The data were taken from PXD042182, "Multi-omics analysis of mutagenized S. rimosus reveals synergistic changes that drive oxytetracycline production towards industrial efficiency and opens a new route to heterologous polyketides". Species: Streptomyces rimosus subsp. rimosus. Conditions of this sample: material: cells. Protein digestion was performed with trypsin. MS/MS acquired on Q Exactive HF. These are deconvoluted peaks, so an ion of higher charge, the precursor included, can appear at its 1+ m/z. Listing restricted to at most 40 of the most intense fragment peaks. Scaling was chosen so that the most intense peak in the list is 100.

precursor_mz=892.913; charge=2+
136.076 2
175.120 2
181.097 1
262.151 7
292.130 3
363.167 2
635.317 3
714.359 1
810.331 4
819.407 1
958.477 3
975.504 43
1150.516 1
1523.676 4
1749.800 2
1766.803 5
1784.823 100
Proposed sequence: YQATGSSDPSRPFESR
Estimated confidence: 90%
Mods: none
Chemical formula: C75H113N23O28
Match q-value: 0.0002
Protein: VCBS repeat-containing protein (SRIMR7_05710, A0ABY3YUD6)
Protein positions: 210-225
Protein's organism: Streptomyces rimosus
Identified fragments:
  1784.823 parent
  975.504 y8
  262.151 y2
  810.331 b8
  1523.676 b14
  958.477 y8-NH3
  292.130 b2
  635.317 y5
  175.120 y1
  136.076 immonium Y
  363.167 b3
  714.359 int. PSRPFE
  1150.516 b11